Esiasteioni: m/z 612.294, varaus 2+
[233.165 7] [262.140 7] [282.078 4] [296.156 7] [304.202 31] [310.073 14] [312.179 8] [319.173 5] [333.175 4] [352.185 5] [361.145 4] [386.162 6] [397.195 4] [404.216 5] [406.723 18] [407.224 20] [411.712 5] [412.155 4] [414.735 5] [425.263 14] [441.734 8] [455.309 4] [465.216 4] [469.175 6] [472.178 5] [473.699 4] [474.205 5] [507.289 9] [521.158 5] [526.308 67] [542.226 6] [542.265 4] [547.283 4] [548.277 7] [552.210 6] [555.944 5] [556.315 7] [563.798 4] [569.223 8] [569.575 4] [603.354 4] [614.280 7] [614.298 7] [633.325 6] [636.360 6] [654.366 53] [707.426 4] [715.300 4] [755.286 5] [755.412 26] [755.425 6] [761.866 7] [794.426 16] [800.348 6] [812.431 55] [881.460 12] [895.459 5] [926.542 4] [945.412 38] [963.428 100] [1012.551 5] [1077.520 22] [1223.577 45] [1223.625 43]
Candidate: FIC(+47.98)GTQTLHR (confidence 0.90)
Molecular formula: C51H82N16O17S
Calculated monoisotopic mass: 1222.5765 Da
Source protein: 2-amino-3-ketobutyrate coenzyme A ligase (kbl, B2ULD3)
Position in protein: 82-91
Organism: Akkermansia muciniphila
Neutral mass: 1222.573 Da
Residues whose order the peaks leave open: F1-I2, H9-R10
Assignments: 233.165 [a2], 310.073 [internal C(+47.98)GT], 312.179 [y2], 319.173 [y5-NH3²⁺], 406.723 [y7²⁺], 412.155 [b3], 425.263 [y3], 469.175 [b4], 473.699 [y8-NH3²⁺], 474.205 [y8-NH3²⁺ iso1], 526.308 [y4], 552.210 [b5-H2O], 636.360 [y5-H2O], 654.366 [y5], 755.412 [y6], 794.426 [y7-H2O], 812.431 [y7], 945.412 [y8-H2O], 963.428 [y8], 1223.577 [prec]

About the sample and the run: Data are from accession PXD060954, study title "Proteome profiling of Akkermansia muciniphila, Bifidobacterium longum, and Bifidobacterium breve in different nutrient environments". Sampled organism(s): Akkermansia muciniphila ATCC BAA-835. Sample conditions: strain: ATCC BAA-835; treatment: monoculture; medium: BHI base medium; material: cell pellet; time: 24 h. The peptides result from digestion with trypsin. Analysis was carried out on timsTOF Pro.